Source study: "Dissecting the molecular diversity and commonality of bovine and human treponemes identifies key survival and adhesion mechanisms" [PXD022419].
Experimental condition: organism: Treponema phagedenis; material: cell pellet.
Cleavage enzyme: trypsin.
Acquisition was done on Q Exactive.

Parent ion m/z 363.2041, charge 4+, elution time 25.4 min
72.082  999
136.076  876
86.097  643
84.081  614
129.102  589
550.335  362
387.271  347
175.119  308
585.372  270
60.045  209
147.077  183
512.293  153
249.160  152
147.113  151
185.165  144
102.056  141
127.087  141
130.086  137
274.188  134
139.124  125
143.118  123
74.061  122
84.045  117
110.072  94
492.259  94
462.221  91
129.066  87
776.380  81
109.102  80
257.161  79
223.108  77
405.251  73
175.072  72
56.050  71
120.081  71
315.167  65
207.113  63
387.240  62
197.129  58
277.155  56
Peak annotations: 147.11 = y1 +K | 74.06 = y1^2 | 462.22 = y4 +DAE | 776.38 = y7 +GEK | 405.25 = b3 +KYL | 129.10 = y1-H2O | 130.09 = y1-NH3 | 387.24 = b3-H2O | 315.17 = internal GEK | 72.08 = immonium V | 84.05 = immonium E-H2O | 84.08 = immonium K-NH3 | 86.10 = immonium L/I | 102.06 = immonium E | 136.08 = immonium Y
Assignment: KYLVAVGEKDAEK
Assignment confidence: fairly high
Close rivals: none
Mass error: -0.1 ppm
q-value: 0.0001